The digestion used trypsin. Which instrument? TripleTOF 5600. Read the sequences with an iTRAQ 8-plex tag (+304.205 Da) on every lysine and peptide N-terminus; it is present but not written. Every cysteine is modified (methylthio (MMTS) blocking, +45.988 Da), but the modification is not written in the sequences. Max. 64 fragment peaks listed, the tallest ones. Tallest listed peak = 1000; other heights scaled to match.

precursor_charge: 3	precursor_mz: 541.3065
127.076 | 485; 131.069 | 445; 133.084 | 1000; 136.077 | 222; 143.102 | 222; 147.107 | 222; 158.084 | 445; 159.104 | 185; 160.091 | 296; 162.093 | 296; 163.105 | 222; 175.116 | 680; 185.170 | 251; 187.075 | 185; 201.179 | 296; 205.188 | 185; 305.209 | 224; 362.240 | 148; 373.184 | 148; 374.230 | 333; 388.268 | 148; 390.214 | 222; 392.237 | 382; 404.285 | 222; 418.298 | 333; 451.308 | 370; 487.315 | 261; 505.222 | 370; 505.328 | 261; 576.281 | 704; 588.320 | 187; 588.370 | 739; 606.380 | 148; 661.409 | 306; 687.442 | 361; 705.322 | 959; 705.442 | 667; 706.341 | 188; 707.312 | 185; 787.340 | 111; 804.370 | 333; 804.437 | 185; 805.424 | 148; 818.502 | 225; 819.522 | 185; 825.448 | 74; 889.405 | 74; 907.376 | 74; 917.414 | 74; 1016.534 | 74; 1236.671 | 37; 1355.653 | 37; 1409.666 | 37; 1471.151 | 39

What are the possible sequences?
SITVLVEGENTR
Confidence: 99%

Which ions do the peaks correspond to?
175.116: y1+; 390.214: y3+; 576.281: y5+; 705.322: y6+; 804.370: y7+; 1016.534: y9+; 505.328: b2+; 606.380: b3+; 705.442: b4+; 373.184: y3-NH3+; 487.315: b2-H2O+; 588.370: b3-H2O+; 687.442: b4-H2O+

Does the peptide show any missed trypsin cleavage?
Count: 0.

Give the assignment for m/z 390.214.
That's y3+ at m/z 390.214, in other words the last 3 residues (NTR), charge 1+.

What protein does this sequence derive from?
DNA replication licensing factor MCM7 (MCM7, P33993), residues 252 to 263.